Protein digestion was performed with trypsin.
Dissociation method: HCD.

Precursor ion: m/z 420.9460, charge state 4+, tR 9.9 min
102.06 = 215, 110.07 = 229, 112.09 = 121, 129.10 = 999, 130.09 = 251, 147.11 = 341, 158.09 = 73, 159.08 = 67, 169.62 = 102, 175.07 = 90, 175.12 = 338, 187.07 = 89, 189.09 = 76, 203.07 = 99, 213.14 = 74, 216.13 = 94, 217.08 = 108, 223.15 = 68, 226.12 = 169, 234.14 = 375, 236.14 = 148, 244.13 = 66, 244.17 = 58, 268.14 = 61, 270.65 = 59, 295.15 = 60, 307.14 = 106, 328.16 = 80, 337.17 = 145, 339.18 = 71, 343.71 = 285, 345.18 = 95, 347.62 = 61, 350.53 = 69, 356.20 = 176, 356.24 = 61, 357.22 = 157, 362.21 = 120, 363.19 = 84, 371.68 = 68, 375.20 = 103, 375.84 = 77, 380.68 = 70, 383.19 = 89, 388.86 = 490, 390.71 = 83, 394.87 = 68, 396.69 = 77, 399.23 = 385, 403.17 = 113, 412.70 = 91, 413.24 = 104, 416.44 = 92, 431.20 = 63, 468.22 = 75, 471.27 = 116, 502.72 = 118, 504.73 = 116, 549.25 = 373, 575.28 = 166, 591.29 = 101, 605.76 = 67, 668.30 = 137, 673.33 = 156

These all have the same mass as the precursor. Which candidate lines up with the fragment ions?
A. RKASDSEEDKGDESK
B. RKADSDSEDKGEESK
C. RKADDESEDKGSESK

(B)

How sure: high, 99%
Peak identities: y1 (147.11); y2 (234.14); y3 (363.19); y5 (549.25); y6++ (339.18); y7++ (396.69); y9++ (504.73); y11++ (605.76); b3 (356.24); b4 (471.27); b4++ (236.14); b6 (673.33); b6++ (337.17); b7++ (380.68); b9++ (502.72); y1-H2O (129.10); y1-NH3 (130.09); y2-H2O (216.13); y3-H2O (345.18); b3-H2O++ (169.62); b5-H2O++ (270.65); b6-H2O++ (328.16); b7-H2O++ (371.68); prec-H2O++++ (416.44); imm. E (102.06); imm. R-NH3 (112.09)